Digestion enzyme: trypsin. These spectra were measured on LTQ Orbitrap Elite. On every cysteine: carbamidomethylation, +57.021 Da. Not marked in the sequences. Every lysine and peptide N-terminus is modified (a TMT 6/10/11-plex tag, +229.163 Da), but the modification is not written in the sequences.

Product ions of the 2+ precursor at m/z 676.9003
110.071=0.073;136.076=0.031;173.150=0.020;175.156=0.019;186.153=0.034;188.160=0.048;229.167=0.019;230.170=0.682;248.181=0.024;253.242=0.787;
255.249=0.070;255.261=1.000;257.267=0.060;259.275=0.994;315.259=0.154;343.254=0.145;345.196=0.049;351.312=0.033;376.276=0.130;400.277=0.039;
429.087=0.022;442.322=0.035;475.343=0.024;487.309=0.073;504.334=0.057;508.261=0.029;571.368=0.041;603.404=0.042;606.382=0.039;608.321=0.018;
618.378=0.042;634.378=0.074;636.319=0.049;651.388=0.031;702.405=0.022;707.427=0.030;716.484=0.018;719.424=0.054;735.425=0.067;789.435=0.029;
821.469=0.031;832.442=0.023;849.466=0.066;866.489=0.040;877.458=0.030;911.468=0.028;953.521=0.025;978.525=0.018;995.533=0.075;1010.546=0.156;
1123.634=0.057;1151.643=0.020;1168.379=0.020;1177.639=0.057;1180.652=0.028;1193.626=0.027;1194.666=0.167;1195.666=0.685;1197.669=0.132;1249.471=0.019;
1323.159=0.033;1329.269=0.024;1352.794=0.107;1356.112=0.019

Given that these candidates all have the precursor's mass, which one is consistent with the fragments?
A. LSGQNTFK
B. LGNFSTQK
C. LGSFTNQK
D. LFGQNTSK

Final answer: C, LGSFTNQK. Matched b and y ions by option: 5 for A, 7 for B, 13 for C and 4 for D.

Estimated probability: 99%
Ion assignments:
| m/z | ion |
|---|---|
| 376.276 | y(1)+ |
| 504.334 | y(2)+ |
| 618.378 | y(3)+ |
| 719.424 | y(4)+ |
| 866.489 | y(5)+ |
| 953.521 | y(6)+ |
| 1010.546 | y(7)+ |
| 343.254 | b(1)+ |
| 400.277 | b(2)+ |
| 487.309 | b(3)+ |
| 634.378 | b(4)+ |
| 735.425 | b(5)+ |
| 849.466 | b(6)+ |
| 702.405 | y(4)-NH3+ |
| 832.442 | b(6)-NH3+ |
| 315.259 | a(1)+ |
| 606.382 | a(4)+ |
| 707.427 | a(5)+ |
| 821.469 | a(6)+ |
| 1352.794 | prec+ |
| 230.170 | intact tag |